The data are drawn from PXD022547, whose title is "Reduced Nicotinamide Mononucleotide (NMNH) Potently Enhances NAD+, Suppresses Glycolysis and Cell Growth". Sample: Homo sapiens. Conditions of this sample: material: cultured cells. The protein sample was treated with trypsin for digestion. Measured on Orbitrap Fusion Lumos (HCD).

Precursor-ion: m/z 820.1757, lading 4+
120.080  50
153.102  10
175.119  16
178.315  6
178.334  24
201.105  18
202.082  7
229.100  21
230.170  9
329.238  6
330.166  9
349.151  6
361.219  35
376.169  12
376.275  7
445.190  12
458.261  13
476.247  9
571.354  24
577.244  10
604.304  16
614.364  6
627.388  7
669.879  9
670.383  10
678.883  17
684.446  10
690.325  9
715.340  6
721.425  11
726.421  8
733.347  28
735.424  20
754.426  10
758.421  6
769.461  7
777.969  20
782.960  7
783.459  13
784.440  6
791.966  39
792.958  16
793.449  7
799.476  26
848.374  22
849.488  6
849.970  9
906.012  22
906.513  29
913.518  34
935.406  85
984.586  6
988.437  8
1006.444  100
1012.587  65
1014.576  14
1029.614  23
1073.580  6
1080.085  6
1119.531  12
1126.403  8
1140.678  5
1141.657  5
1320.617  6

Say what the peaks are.
y1 +R 175.119
y3 +SV 361.219
y4 +D 476.247
y5 +Q 604.304
y6 +E 733.347
y7 +D 848.374
y8 +S 935.406
y9 +A 1006.444
y10 +L 1119.531
b8 1140.678
b9 2+ +S 614.364
b10 2+ +E 678.883
b11 2+ +I 735.424
b12 2+ +I 791.966
b14 2+ +PM 906.012
b17 2+ +FSN 1080.085
y6-H2O 715.340
y9-H2O 988.437
b10-H2O 2+ 669.879
b11-H2O 2+ 726.421
b12-H2O 2+ 782.960
b12-NH3 2+ 783.459
PM-CO internal 201.105
SN internal 202.082
PM internal 229.100
SEI internal 330.166
FSN internal 349.151
PMF internal 376.169
PMFSN internal 577.244
PMFSNL internal 690.325
imm F 120.080
tag ion 230.170
b10-H2O 2+ isotope 670.383
b14 2+ isotope 906.513

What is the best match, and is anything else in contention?
VLELDNVK(+229.16)SEIIPMFSNLASDEQDSVR 99%

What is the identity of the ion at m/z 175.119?
The identity of the m/z 175.119 peak is y1: the last residue (R), charge 1+.

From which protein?
Serine/threonine-protein phosphatase 2A 65 kDa regulatory subunit A alpha isoform (PPP2R1A, P30153), residues 195 to 221.

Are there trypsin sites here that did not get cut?
It contains 1, located after K8.